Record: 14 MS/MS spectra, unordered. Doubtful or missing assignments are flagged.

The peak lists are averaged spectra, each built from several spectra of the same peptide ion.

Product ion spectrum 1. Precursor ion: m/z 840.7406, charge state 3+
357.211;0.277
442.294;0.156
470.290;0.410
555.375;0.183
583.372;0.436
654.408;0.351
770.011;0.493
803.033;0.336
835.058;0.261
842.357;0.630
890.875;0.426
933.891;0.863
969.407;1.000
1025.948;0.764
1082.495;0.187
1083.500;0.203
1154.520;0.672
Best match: IVGSLLASSAEQQDDHHQESAAAR - 60%
Fragment assignments: 357.21 [b4], 442.29 [a5], 470.29 [b5], 555.38 [a6], 583.37 [b6], 654.41 [b7], 770.01 [y22+++], 803.03 [y23+++], 835.06 [prec-NH3+++], 933.89 [y17++], 969.41 [y18++], 1025.95 [y19++], 1082.50 [y20++], 1154.52 [y22++]

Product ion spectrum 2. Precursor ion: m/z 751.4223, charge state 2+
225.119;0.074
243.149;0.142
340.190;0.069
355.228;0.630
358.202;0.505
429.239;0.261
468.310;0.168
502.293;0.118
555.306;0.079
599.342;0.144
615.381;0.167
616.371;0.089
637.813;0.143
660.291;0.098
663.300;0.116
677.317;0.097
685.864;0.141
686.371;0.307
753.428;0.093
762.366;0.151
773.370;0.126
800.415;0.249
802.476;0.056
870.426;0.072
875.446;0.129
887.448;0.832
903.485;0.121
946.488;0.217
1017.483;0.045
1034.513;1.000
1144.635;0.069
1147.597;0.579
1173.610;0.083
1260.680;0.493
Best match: IQILFSNSGLAPNK - 99%
Matched intensity: 79%
Fragment assignments: 225.12 [b2-NH3], 340.19 [y3-H2O], 355.23 [b3], 358.20 [y3], 429.24 [y4], 468.31 [b4], 502.29 [int QILF], 599.34 [y6], 615.38 [b5], 685.86 [y13-H2O++], 686.37 [y7], 800.42 [y8], 870.43 [y9-NH3], 887.45 [y9], 903.49 [b8], 1017.48 [y10-NH3], 1034.51 [y10], 1144.64 [b11], 1147.60 [y11], 1260.68 [y12]

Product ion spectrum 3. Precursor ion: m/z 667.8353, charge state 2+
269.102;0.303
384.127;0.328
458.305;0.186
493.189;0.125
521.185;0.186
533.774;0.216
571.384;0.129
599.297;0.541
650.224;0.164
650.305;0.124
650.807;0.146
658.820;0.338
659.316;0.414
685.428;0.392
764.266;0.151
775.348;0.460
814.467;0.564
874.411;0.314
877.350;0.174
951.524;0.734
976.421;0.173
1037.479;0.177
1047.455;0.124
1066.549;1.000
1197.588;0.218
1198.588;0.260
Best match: HMDHENIVAIR - 99%
Matched intensity: 85%
Fragment assignments: 269.10 [b2], 384.13 [b3], 458.31 [y4], 493.19 [a4], 521.19 [b4], 533.77 [y9++], 571.38 [y5], 599.30 [y10++], 650.22 [b5], 658.82 [prec-H2O++], 659.32 [prec-NH3++], 685.43 [y6], 764.27 [b6], 814.47 [y7], 877.35 [b7], 951.52 [y8], 976.42 [b8], 1047.46 [b9], 1066.55 [y9], 1197.59 [y10], 1198.59 [y10 isotope]

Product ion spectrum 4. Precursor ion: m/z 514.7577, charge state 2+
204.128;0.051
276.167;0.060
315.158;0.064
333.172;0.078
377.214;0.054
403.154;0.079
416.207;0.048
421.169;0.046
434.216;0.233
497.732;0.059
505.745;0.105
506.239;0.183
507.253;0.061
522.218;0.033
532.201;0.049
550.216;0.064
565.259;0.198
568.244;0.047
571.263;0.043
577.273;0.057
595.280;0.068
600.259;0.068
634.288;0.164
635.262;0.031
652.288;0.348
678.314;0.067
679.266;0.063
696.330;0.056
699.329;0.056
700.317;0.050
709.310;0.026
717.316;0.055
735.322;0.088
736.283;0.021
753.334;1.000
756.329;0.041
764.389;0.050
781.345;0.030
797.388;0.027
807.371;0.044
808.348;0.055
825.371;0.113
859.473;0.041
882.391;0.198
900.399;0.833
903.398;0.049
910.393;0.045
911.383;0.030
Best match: KFTSMTEGK - 99%
Matched intensity: 76%
Fragment assignments: 204.13 [y2], 276.17 [b2], 315.16 [y3-H2O], 333.17 [y3], 377.21 [b3], 416.21 [y4-H2O], 421.17 [int TSMT], 434.22 [y4], 505.75 [prec-H2O++], 506.24 [prec-NH3++], 565.26 [y5], 577.27 [b5-H2O], 595.28 [b5], 635.26 [y6-NH3], 652.29 [y6], 678.31 [b6-H2O], 696.33 [b6], 735.32 [y7-H2O], 753.33 [y7], 808.35 [b7-NH3], 825.37 [b7], 882.39 [b8], 900.40 [y8]

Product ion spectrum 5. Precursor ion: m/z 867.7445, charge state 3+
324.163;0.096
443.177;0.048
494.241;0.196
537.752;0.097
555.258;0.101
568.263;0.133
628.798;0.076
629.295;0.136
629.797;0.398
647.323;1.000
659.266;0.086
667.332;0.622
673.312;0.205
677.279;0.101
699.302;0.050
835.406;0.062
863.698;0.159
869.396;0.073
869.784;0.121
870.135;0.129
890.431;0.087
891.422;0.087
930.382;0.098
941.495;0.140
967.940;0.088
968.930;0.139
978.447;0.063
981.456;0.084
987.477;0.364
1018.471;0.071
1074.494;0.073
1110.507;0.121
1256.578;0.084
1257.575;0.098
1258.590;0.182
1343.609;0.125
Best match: IGDPNAVGQEQFSPSSPGWPPFMR - 90%
Matched intensity: 70%
Fragment assignments: 324.16 [y5++], 443.18 [int GQEQ], 494.24 [y8++], 537.75 [y9++], 568.26 [b6], 629.80 [y11++], 647.32 [y5], 667.33 [b7], 673.31 [y12++], 890.43 [y7], 891.42 [y7 isotope], 967.94 [y17++], 981.46 [b10], 987.48 [y8], 1074.49 [y9], 1256.58 [b12], 1257.58 [b12 isotope], 1258.59 [y11], 1343.61 [b13]

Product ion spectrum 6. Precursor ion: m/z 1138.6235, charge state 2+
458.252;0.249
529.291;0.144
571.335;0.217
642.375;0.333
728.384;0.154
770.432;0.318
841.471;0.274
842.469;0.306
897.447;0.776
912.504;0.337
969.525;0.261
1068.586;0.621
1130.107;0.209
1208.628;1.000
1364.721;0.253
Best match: IGSSLIAQAAGVPTLPWSGSHVK - 90%
Matched intensity: 89%
Fragment assignments: 458.25 [b5], 571.34 [b6], 642.38 [b7], 770.43 [b8], 841.47 [b9], 897.45 [y8], 912.50 [b10], 969.53 [b11], 1068.59 [b12], 1130.11 [prec-NH3++], 1208.63 [y11], 1364.72 [y13]

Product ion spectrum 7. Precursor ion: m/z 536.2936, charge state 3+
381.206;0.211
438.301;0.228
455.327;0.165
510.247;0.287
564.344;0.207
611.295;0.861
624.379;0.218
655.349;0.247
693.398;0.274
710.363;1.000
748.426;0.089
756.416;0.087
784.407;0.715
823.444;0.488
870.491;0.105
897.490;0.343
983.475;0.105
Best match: KPLVWC[+57.0215]IVTEYAK - 99%
Matched intensity: 81%
Fragment assignments: 381.21 [y3], 438.30 [b4], 510.25 [y4], 611.30 [y5], 624.38 [b5], 710.36 [y6], 756.42 [a6], 784.41 [b6], 823.44 [y7], 897.49 [b7], 983.48 [y8]

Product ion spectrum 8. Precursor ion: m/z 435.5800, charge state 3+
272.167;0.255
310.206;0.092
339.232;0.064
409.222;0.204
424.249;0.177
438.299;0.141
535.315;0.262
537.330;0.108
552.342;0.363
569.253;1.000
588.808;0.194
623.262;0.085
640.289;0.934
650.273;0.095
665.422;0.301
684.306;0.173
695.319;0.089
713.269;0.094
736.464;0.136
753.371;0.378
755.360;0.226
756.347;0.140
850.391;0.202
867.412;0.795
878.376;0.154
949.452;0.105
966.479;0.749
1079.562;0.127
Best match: KPIVNLAC[+57.0215]HPR - 99%
Matched intensity: 87%
Fragment assignments: 272.17 [y2], 310.21 [int PIV], 339.23 [b3], 409.22 [y3], 424.25 [int PIVN], 438.30 [b4], 535.32 [b5-NH3], 537.33 [int PIVNL], 552.34 [b5], 569.25 [y4], 588.81 [y10++], 623.26 [y5-NH3], 640.29 [y5], 665.42 [b6], 736.46 [b7], 753.37 [y6], 850.39 [y7-NH3], 867.41 [y7], 949.45 [y8-NH3], 966.48 [y8], 1079.56 [y9]

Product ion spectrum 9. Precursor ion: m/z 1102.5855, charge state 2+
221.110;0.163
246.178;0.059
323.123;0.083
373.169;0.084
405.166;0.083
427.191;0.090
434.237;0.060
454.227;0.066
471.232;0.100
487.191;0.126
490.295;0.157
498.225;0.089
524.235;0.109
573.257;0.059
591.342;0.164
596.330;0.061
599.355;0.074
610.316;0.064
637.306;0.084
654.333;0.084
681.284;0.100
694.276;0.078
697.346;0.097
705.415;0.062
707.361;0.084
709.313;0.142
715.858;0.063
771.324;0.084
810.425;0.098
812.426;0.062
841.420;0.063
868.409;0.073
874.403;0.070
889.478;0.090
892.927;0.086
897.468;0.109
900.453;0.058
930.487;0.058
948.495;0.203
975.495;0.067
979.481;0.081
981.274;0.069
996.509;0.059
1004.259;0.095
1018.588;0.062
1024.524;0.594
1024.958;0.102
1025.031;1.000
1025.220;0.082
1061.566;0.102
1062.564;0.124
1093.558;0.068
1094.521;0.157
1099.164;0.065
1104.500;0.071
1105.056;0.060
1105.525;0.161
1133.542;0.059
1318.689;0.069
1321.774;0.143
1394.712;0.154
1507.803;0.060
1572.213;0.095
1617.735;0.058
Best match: GVPLNESIWFLEIDTPFVK - 99%
Matched intensity: 47%
Fragment assignments: 246.18 [y2], 454.23 [int PLNE], 471.23 [int LEID], 490.30 [y4], 591.34 [y5], 610.32 [b6], 654.33 [int PLNESI], 697.35 [b7], 810.43 [b8], 930.49 [y8-H2O], 948.50 [y8], 979.48 [b9-NH3], 996.51 [b9], 1024.52 [y17++], 1025.03 [y17++ isotope], 1061.57 [y9], 1062.56 [y9 isotope], 1093.56 [prec-H2O++], 1394.71 [y11], 1507.80 [y12]

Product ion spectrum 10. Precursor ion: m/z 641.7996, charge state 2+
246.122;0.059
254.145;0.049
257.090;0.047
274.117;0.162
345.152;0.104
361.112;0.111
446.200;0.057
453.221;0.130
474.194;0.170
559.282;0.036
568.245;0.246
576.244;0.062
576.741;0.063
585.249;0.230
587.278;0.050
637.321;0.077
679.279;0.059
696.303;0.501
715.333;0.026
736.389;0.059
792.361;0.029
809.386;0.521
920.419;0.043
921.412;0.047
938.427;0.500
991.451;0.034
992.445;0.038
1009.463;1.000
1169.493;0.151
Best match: LC[+57.0215]AELQDFMR - 99%
Matched intensity: 95%
Fragment assignments: 246.12 [a2], 274.12 [b2], 345.15 [b3], 361.11 [int C[+57.0215]AE], 446.20 [a4], 453.22 [y3], 474.19 [b4], 559.28 [a5], 568.25 [y4], 576.24 [y9-H2O++], 576.74 [y9-NH3++], 585.25 [y9++], 587.28 [b5], 679.28 [y5-NH3], 696.30 [y5], 715.33 [b6], 792.36 [y6-NH3], 809.39 [y6], 920.42 [y7-H2O], 921.41 [y7-H2O isotope], 938.43 [y7], 991.45 [y8-H2O], 992.45 [y8-NH3], 1009.46 [y8], 1169.49 [y9]

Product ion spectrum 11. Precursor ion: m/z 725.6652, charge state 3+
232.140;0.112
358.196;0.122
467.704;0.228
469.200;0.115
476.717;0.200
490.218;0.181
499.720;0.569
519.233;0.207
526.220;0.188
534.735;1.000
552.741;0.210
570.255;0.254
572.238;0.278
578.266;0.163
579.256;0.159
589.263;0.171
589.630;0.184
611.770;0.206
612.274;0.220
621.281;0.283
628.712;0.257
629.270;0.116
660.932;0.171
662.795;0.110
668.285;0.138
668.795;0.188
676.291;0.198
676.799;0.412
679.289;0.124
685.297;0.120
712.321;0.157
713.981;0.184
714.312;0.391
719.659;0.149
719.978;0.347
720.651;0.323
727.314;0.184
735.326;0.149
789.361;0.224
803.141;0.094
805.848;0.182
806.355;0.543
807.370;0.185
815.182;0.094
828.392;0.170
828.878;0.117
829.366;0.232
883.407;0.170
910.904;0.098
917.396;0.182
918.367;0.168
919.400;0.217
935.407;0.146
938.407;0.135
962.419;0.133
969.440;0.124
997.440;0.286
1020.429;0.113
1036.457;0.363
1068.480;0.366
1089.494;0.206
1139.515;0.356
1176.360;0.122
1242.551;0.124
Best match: HPGQSATFGNAATEANTSNSGR - 99%
Matched intensity: 57%
Fragment assignments: 232.14 [y2], 490.22 [b5-NH3], 526.22 [b11-NH3++], 534.74 [b11++], 570.26 [b12++], 578.27 [b6], 611.77 [b13-H2O++], 612.27 [b13-NH3++], 621.28 [y6], 676.29 [b14-H2O++], 676.80 [b14-NH3++], 679.29 [b7], 685.30 [b14++], 712.32 [b15-NH3++], 719.66 [prec-H2O+++], 719.98 [prec-NH3+++], 735.33 [y7], 789.36 [y8-NH3], 806.36 [y8], 807.37 [y8 isotope], 828.39 [b17++], 883.41 [b9], 917.40 [y9-H2O], 918.37 [y9-NH3], 935.41 [y9], 962.42 [y20-NH3++], 969.44 [a10], 997.44 [b10], 1036.46 [y10], 1068.48 [b11], 1089.49 [y11-H2O], 1139.52 [b12]

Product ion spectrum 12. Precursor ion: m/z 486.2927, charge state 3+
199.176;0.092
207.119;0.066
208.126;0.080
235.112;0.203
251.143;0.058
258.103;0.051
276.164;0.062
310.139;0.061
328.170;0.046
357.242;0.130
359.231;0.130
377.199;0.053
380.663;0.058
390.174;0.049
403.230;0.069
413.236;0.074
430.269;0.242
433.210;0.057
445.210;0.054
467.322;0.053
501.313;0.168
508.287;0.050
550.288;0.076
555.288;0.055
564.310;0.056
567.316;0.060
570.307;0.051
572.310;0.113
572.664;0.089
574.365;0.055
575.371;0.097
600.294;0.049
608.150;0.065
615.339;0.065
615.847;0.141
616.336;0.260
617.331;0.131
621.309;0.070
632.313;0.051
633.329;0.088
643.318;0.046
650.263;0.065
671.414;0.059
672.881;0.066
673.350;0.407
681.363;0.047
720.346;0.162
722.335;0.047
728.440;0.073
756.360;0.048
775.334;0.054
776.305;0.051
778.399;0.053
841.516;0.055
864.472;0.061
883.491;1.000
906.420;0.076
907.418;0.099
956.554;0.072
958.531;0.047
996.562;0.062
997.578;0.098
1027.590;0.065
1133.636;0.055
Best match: ILPHLPLGDAAALR - 99%
Matched intensity: 56%
Fragment assignments: 199.18 [a2], 207.12 [y4-NH3++], 235.11 [int PH], 251.14 [int HL], 258.10 [int DAA], 328.17 [y7-H2O++], 359.23 [y3], 413.24 [y4-NH3], 430.27 [y4], 501.31 [y5], 567.32 [y11++], 574.37 [b5], 615.85 [y12++], 616.34 [y6], 617.33 [y6 isotope], 671.41 [b6], 673.35 [y7], 841.52 [b8], 883.49 [y9], 956.55 [b9], 996.56 [y10], 1027.59 [b10], 1133.64 [y11]

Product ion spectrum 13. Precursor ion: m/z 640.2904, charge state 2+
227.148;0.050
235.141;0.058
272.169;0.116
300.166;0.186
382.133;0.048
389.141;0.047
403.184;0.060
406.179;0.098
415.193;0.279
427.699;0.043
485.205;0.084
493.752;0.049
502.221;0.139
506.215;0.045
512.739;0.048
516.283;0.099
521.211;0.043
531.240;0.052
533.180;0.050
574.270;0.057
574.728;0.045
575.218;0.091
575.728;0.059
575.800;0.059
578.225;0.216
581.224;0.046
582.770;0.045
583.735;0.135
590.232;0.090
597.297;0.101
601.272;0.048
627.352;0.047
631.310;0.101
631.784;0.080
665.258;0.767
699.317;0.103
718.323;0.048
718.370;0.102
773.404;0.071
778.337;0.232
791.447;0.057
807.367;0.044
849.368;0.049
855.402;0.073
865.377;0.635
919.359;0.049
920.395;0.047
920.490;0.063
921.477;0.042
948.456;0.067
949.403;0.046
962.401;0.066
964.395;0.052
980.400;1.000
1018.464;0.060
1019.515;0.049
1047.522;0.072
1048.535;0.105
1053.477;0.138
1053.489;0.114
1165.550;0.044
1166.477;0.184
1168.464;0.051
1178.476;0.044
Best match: IWDSLSGDC[+57.0215]AR - 99%
Matched intensity: 61%
Fragment assignments: 272.17 [a2], 300.17 [b2], 389.14 [int WDS], 406.18 [y3], 415.19 [b3], 502.22 [b4], 521.21 [y4], 574.73 [y10-H2O++], 575.22 [y10-NH3++], 575.73 [y10-NH3++ isotope], 578.23 [y5], 583.74 [y10++], 597.30 [b5-H2O], 665.26 [y6], 778.34 [y7], 865.38 [y8], 962.40 [y9-H2O], 980.40 [y9], 1166.48 [y10]

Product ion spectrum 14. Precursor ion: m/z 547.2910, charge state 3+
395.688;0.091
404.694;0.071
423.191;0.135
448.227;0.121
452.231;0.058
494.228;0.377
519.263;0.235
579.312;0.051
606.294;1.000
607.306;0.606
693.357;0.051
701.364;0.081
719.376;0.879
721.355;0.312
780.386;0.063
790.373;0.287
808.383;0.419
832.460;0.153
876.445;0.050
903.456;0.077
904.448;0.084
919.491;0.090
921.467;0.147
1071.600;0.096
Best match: HDAVALNSLLSAIC[+57.0215]R - 99%
Matched intensity: 97%
Fragment assignments: 395.69 [b8-H2O++], 404.69 [b8++], 423.19 [b4], 448.23 [y3], 452.23 [b9-H2O++], 494.23 [b5], 519.26 [y4], 579.31 [a6], 606.29 [y5], 607.31 [b6], 693.36 [a7], 701.36 [y6-H2O], 719.38 [y6], 721.36 [b7], 780.39 [a8], 790.37 [b8-H2O], 808.38 [b8], 832.46 [y7], 903.46 [b9-H2O], 904.45 [b9-NH3], 919.49 [y8], 921.47 [b9]

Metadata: The biological source of the sample is Zea mays. Frag. method: CID.